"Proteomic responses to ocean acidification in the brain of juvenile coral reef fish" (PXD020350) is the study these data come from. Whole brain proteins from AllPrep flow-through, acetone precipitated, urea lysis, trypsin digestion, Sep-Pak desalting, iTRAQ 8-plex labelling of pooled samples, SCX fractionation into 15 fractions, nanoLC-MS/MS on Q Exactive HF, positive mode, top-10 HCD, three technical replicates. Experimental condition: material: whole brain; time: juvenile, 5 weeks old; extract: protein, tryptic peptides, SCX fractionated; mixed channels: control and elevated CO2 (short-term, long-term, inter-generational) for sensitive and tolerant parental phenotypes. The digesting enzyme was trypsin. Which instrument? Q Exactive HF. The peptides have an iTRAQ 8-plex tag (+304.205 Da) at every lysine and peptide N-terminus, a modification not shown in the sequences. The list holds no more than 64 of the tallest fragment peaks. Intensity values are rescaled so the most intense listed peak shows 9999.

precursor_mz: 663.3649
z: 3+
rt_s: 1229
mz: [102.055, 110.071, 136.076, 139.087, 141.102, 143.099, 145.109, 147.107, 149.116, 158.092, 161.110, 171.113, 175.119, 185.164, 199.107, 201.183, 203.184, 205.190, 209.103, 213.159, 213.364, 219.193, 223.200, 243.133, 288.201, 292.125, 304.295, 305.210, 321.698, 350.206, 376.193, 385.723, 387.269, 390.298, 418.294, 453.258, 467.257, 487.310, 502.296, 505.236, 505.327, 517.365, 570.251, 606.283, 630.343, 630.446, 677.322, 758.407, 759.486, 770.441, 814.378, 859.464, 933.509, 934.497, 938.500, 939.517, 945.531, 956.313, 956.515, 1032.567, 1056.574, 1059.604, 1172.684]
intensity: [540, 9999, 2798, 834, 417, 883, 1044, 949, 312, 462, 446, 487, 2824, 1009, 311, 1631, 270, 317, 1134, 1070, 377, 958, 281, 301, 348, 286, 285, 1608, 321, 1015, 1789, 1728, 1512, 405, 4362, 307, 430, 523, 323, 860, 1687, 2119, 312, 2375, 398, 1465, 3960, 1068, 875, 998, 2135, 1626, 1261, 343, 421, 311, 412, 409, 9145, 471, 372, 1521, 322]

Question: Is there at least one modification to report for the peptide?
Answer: Nope.

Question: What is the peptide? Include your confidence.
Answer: {"ISHGAYVPTQQDVLR": "secure"}

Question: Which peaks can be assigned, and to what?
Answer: 110.071 immonium H; 956.515 y8; 418.294 b1; 175.119 y1; 136.076 immonium Y; 385.723 b5(2+); 505.327 b2; 859.464 y7; 305.210 intact tag; 387.269 y3; 933.509 b6; 213.159 int(VL); 758.407 y6; 350.206 b4(2+); 185.164 int(VL-CO); 770.441 b5; 487.310 b2-H2O; 171.113 int(PT-CO); 1032.567 b7; 158.092 y1-NH3; 467.257 b6(2+); 938.500 y8-H2O; 390.298 a1; 630.343 y5; 288.201 y2; 502.296 y4; 321.698 b3(2+); 570.251 int(PTQQD); 199.107 int(PT)
Further peaks fit a co-eluting peptide: IVLEEGNLHATEGSGR, 3+, precursor 662.69. Ions: 376.193 y4; 505.236 y5; 517.365 b2; 606.283 y6; 630.446 b3; 677.322 y7; 759.486 b4; 814.378 y8; 1172.684 b8